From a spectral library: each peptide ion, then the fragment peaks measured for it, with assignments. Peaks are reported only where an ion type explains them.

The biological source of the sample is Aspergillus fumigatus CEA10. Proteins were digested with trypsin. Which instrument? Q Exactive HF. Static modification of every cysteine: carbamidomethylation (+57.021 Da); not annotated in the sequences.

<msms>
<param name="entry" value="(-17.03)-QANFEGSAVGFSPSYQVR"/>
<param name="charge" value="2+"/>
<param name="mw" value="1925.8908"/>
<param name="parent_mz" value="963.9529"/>
<MZ>120.081 175.119 183.077 274.188 277.119 292.129 297.119 334.140 391.161 402.242 416.192 444.187 476.212 556.205 573.230 630.248 699.271 717.280 732.362 749.395 770.299 836.427 983.500 1040.512 1139.583 1210.618 1297.653 1354.673</MZ>
<rel_int>26 21 11 10 20 4 89 13 8 6 60 63 8 16 48 9 17 6 5 42 8 51 21 100 35 14 8 18</rel_int>
<ion>"imm. F" "y1" "b2" "y2" "int. FE" "int. YQ" "b3" "int. FEG" "int. NFE" "y3" "a4" "b4" "int. PSYQ" "b5-NH3" "b5" "b6" "b7-H2O" "b7" "y6-NH3" "y6" "b8-H2O" "y7" "y8" "y9" "y10" "y11" "y12" "y13"</ion>
</msms>
ID confidence: 99%